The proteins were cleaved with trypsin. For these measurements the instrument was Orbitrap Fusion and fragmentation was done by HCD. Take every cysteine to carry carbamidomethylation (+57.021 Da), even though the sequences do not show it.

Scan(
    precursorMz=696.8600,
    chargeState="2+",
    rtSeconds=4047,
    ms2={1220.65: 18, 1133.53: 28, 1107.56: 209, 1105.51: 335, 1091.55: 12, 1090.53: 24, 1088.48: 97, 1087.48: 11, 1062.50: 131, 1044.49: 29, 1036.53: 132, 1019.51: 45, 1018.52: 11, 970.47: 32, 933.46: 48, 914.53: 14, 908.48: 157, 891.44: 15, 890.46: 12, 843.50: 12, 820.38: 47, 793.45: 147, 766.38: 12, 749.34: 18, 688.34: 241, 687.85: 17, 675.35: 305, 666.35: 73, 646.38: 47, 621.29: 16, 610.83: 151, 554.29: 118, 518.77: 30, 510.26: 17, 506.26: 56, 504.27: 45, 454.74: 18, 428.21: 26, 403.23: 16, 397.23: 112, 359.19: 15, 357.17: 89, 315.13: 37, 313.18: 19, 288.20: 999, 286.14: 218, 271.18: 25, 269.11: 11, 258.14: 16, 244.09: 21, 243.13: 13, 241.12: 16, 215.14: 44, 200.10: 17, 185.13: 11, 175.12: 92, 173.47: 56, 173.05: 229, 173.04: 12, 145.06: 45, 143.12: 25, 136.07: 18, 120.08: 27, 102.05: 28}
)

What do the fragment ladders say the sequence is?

Since the precursor at m/z 696.8600 has charge 2+, its neutral mass is 1391.705 Da.

Here is the y series, read from the C-terminus and starting from water plus a proton (19.018):
y1 175.12: +156.10 = R
y2 288.20: +113.08 = L/I
y? 646.38: +358.18 = a gap (residues unknown)
y? 793.45: +147.07 = F
y? 908.48: +115.03 = D
y? 1036.53: +128.05 = Q
y? 1107.56: +71.03 = A
y? 1220.65: +113.09 = L/I
Beyond the last y ion, up to the whole peptide (MH+): 172.06 = a gap that fits D + G (order open)

b ions: N-terminus first, starting mass one proton (1.007):
b? 173.05: +172.04 = a gap that fits D + G (order open)
b? 286.14: +113.09 = L/I
b? 357.17: +71.03 = A
b? 1105.51: +748.34 = a gap (residues unknown)
Taking water and the last b ion from MH+ leaves 269.19 = a gap that fits L/I + R (order open)

What the steps support is {172.04}LAQDF{358.18}LR; they leave the rest open. Read L as L or I.

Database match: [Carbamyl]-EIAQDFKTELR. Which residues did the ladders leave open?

- [Carbamyl]-E: calculated 172.048, observed 172.04
- KTE: calculated 358.185, observed 358.18
Total: 1391.704 Da calculated, 1391.705 Da from the precursor.

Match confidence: 90%
Marked peaks: 288.20 = y2, 1105.51 = b9, 688.34 = precursor-17^2, 173.05 = b1, 286.14 = b2, 1107.56 = y9, 908.48 = y7, 610.83 = y10^2, 793.45 = y6, 1036.53 = y8, 554.29 = y9^2, 397.23 = y6^2, 1088.48 = b9-17, 175.12 = y1, 357.17 = b3, 506.26 = int. FKTE, 646.38 = y5, 1019.51 = y8-17, 145.06 = a1, 215.14 = int. EL-28, 315.13 = int. AQD, 518.77 = y8^2, 102.05 = imm. E, 120.08 = imm. F, 428.21 = int. IAQD, 271.18 = y2-17, 244.09 = int. QD, 313.18 = int. IAQ, 1220.65 = y10, 454.74 = y7^2, 510.26 = y8-17^2, 687.85 = precursor-18^2, 200.10 = int. AQ, 258.14 = a2, 359.19 = int. KTE, 243.13 = int. EL, 890.46 = y7-18, 1018.52 = y8-18, 185.13 = int. IA